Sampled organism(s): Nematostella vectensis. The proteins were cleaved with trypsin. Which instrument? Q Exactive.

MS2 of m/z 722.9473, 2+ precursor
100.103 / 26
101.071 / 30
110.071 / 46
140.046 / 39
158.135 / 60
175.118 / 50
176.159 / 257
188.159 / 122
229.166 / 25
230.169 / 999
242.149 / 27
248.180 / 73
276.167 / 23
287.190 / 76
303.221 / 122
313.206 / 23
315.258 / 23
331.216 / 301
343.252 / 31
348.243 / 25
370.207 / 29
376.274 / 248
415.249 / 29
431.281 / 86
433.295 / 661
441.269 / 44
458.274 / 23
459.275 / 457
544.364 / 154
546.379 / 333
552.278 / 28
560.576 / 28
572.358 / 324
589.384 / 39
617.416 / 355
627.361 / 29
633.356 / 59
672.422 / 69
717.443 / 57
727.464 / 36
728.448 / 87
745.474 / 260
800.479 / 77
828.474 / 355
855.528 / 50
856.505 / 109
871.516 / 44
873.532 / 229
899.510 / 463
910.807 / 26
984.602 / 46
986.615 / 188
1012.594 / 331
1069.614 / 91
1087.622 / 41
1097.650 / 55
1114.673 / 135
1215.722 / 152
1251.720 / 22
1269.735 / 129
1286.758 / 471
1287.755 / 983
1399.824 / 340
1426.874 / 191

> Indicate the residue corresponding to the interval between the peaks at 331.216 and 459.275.
The spacing of 128.059 matches glutamine (Q), whose residue mass is 128.059.

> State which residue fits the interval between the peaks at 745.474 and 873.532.
It works out to 128.058, which fits glutamine (Q) (residue mass 128.059).

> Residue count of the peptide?
Number of residues: 9.

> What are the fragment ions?
- y1 +K(+229.16), 376.274
- y2 +G, 433.295
- y3 +I, 546.379
- y4 +A, 617.416
- y5 +Q, 745.474
- y6 +Q, 873.532
- y7 +L, 986.615
- y8 +Q, 1114.673
- b1 +(+229.16)-T, 331.216
- b2 +Q, 459.275
- b3 +L, 572.358
- b5 +QQ, 828.474
- b6 +A, 899.510
- b7 +I, 1012.594
- b8 +G, 1069.614
- y5-NH3, 728.448
- y6-NH3, 856.505
- y8-NH3, 1097.650
- b2-H2O, 441.269
- a1, 303.221
- a2, 431.281
- a3, 544.364
- a5, 800.479
- a6, 871.516
- a7, 984.602
- int QL, 242.149
- int QLQ, 370.207
- imm(Q), 101.071
- cleaved tag, 230.169

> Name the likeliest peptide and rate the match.
(+229.16)-TQLQQAIGK(+229.16)
Assignment confidence: 99%

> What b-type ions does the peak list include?
b1, b2, b3, b5, b6, b7 and b8.

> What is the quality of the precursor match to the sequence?
The m/z should be 722.9480 in theory, so the error is -1.0 ppm.

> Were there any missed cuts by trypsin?
No.